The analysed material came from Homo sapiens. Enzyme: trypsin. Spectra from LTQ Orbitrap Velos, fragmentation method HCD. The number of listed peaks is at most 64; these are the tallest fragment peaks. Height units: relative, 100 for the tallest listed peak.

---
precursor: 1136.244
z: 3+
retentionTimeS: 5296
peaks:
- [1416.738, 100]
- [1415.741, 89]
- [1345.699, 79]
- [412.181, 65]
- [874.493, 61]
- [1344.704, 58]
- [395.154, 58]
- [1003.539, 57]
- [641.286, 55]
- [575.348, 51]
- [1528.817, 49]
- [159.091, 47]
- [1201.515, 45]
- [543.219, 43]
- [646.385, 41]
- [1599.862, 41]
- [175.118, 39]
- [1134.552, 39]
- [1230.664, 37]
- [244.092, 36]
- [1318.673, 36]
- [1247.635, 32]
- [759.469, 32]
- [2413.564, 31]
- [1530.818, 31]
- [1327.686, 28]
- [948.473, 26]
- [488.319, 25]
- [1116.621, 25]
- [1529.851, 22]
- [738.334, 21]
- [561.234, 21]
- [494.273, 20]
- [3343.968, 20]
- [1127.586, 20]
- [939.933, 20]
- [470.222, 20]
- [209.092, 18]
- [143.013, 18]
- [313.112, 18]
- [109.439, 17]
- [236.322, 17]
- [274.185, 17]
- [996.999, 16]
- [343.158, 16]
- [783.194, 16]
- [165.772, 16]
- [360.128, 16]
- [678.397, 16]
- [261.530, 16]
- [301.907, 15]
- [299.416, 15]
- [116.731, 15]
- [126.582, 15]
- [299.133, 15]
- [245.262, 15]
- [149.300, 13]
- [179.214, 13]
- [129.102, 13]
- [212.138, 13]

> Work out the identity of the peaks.
y1 +R	175.118
y2 +V	274.185
y4 +TL	488.319
y5 +S	575.348
y6 +A	646.385
y7 +I	759.469
y8 +D	874.493
y9 +E	1003.539
y10 +L	1116.621
y11 +N	1230.664
y12 +N	1344.704
y13 +A	1415.741
y14 +L	1528.817
y15 +A	1599.862
b3 +GAD	244.092
b6 +MSV	561.234
b12	1201.515
y12-NH3	1327.686
b6-H2O	543.219
PDEK internal	470.222
PPLW internal	494.273
PDEKGN internal	641.286
PPLWLA internal	678.397
immonium W	159.091
y12 iso1	1345.699
y13 iso1	1416.738

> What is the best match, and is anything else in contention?
GADMSVPDEKGNPPLWLALANNLEDIASTLVR (firm)

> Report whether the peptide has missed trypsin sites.
The missed-cleavage count is 1, with no cut after K10.

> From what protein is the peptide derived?
Rabankyrin-5 (ANKFY1, Q9P2R3), residues 678 to 709.